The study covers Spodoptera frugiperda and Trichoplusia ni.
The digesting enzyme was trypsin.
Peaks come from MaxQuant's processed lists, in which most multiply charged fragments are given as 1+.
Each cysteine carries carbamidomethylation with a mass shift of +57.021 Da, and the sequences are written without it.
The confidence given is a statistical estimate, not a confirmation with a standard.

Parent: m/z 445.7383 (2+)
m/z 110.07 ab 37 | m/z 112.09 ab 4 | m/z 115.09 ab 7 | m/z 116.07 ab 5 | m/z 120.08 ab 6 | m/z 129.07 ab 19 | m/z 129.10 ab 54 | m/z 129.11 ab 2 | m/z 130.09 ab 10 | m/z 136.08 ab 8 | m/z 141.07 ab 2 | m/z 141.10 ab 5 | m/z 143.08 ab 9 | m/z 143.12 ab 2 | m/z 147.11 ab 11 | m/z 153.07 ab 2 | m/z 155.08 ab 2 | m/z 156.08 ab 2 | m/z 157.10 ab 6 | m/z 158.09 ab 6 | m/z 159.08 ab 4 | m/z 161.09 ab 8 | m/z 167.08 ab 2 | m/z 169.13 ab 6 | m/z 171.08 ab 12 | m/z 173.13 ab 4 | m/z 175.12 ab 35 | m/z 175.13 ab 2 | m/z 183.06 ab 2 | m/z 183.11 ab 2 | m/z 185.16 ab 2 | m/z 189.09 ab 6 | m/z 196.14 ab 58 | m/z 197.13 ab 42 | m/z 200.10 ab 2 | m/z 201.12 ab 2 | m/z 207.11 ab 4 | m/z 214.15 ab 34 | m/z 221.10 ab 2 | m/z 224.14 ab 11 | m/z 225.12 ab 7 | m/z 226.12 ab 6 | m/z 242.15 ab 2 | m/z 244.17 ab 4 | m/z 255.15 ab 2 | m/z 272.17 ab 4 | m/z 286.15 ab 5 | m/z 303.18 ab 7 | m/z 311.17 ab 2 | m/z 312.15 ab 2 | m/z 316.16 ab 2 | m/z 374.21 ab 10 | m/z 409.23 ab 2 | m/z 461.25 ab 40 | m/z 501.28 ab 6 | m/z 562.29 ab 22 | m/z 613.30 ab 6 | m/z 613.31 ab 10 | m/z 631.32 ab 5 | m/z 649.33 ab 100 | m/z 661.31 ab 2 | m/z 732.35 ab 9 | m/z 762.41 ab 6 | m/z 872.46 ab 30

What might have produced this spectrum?
1. QISTSAQR (confidence 99%)

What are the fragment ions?
112.09	imm R-NH3
129.11	imm R
141.07	int(SA-H2O)
158.09	y1-NH3
159.08	int(SA)
161.09	int(ST-CO)
171.08	int(ST-H2O)
173.13	int(IS-CO)
175.12	y1
183.11	int(IS-H2O)
189.09	int(ST)
200.10	int(AQ)
201.12	int(IS)
214.15	a2
224.14	b2-H2O
225.12	b2-NH3
242.15	b2
286.15	y2-NH3
303.18	y2
311.17	b3-H2O
312.15	b3-NH3
316.16	y6-H2O²⁺
374.21	y3
461.25	y4
562.29	y5
631.32	y6-H2O
649.33	y6
762.41	y7

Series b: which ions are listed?
b2.